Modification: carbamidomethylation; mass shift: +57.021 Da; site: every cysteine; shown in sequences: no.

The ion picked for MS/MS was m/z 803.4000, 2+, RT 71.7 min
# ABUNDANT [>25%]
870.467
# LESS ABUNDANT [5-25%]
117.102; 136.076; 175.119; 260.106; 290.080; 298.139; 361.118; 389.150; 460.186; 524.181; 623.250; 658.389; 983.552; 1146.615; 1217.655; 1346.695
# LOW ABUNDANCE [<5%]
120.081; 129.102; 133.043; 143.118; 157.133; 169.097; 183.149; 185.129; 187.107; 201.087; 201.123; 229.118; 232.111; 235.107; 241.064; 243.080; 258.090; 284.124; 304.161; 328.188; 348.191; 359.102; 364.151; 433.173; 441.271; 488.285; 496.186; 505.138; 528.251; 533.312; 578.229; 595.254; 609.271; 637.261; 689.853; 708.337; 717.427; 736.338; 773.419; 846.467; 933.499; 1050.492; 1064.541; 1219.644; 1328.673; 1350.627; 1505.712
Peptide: VCEAYIPDAVAIER
Confidence: 0.99
Monoisotopic mass: 1604.7868 Da
Explained intensity: 79%
Precursor neutral mass: 1604.785 Da
Residues whose order the peaks leave open: V1-C2, A9-V10, A11-I12
Fragment annotation:
| m/z | ion |
|---|---|
| 175.119 | y1 |
| 304.161 | y2 |
| 488.285 | y4 |
| 658.389 | y6 |
| 773.419 | y7 |
| 870.467 | y8 |
| 983.552 | y9 |
| 1146.615 | y10 |
| 1217.655 | y11 |
| 1346.695 | y12 |
| 260.106 | b2 |
| 389.150 | b3 |
| 460.186 | b4 |
| 623.250 | b5 |
| 736.338 | b6 |
| 1328.673 | y12-H2O |
| 232.111 | a2 |
| 595.254 | a5 |
| 708.337 | a6 |
| 157.133 | internal AI-CO |
| 185.129 | internal AI |
| 201.087 | internal EA |
| 235.107 | internal AY |
| 284.124 | internal PDA |
| 290.080 | internal CE |
| 348.191 | internal AYI |
| 361.118 | internal CEA |
| 364.151 | internal EAY |
| 524.181 | internal CEAY |
| 133.043 | immonium C(cam) |
| 136.076 | immonium Y |

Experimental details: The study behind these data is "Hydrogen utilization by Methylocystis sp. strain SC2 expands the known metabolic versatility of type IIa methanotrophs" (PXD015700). Sample organism: Methylocystis hydrogenophila. Sample details: strain: SC2; material: cells. Digested with trypsin. For these measurements the instrument was Q Exactive.